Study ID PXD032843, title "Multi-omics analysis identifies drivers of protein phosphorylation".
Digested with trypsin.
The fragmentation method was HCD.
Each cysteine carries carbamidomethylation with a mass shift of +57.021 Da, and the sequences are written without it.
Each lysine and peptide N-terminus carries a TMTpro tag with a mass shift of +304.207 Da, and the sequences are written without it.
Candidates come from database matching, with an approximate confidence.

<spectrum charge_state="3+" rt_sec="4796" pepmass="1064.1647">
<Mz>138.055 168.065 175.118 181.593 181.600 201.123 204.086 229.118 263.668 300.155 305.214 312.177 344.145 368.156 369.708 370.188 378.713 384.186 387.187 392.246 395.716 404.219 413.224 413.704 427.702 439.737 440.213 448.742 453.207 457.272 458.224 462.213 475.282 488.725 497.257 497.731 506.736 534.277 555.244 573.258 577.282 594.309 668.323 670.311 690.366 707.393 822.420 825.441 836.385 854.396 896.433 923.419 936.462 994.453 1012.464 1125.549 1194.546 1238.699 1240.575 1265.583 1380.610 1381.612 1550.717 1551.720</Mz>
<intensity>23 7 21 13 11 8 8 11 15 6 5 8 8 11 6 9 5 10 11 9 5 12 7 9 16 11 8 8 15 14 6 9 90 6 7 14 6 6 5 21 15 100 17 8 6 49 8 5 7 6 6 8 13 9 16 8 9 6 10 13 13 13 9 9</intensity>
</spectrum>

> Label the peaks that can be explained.
175.118 is y1, 201.123 is ID-CO internal, 229.118 is ID internal, 300.155 is AID internal, 305.214 is whole tag, 312.177 is y2, 344.145 is DID internal, 387.187 is SAID internal, 392.246 is b1, 440.213 is NDIP internal, 475.282 is b2-H3PO4, 497.257 is y4, 555.244 is b2-H2O, 573.258 is b2, 577.282 is y5-NH3, 594.309 is y5, 670.311 is b3, 690.366 is y6-NH3, 707.393 is y6, 822.420 is y7, 836.385 is b5-H2O, 854.396 is b5, 923.419 is b6-H2O, 936.462 is y8, 994.453 is b7-H2O, 1012.464 is b7, 1125.549 is b8, 1194.546 is y10, 1240.575 is b9, 1265.583 is y11, 1380.610 is y12, 1381.612 is y12 M+1, 1550.717 is y14, 1551.720 is y14 M+1

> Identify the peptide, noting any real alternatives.
1. ST[Phospho]PPSSAIDIDATGLDAEENDIPANHR	highly likely, 95%